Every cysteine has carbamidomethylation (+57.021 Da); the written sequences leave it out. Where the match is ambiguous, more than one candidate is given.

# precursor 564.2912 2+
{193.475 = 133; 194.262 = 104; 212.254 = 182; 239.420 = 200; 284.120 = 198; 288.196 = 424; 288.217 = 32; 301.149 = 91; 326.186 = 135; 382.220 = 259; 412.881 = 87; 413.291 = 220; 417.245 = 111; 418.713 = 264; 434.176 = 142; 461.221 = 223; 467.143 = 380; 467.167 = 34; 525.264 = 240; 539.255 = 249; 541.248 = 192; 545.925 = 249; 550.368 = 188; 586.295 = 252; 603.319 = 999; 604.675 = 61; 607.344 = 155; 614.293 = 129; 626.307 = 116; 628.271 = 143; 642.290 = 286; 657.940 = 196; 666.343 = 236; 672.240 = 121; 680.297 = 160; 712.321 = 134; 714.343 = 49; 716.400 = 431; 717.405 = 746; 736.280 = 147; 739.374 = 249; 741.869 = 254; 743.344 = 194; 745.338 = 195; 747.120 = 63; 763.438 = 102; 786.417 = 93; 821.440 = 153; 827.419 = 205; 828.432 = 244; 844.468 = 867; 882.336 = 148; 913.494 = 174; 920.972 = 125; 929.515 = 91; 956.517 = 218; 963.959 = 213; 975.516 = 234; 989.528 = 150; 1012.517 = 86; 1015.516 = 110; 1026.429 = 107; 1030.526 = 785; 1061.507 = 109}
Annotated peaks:
- 417.245: y3+ +EIR
- 603.319: y4+ +W
- 716.400: y5+ +I
- 844.468: y6+ +Q
- 1030.526: y8+ +GE
- 284.120: b3+ +PGE
- 525.264: b5+ +QI
- 586.295: y4-NH3+
- 1012.517: y8-H2O+
Peptide: PGEQIWEIR
Confidence: 99%
Modifications: none
Chemical formula: C51H78N14O15
Monoisotopic mass: 1126.5771 Da
Mass error: -8.2 ppm
Intensity explained: 29%
Bond coverage: 5 of 8
Protein match: Polypeptide N-acetylgalactosaminyltransferase 3 (Galnt3, P70419)
Residues: 584-592
Taxon: Mus musculus
Cleavage: one end was not made by the enzyme

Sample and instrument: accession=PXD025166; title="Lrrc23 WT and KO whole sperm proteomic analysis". The sample was prepared from Mus musculus. Recorded for this sample: material: sperm; genotype: wild type; extract: urea lysate, trypsin digest. Digestion of the proteins employed trypsin. Tandem mass spectra were obtained on timsTOF Pro.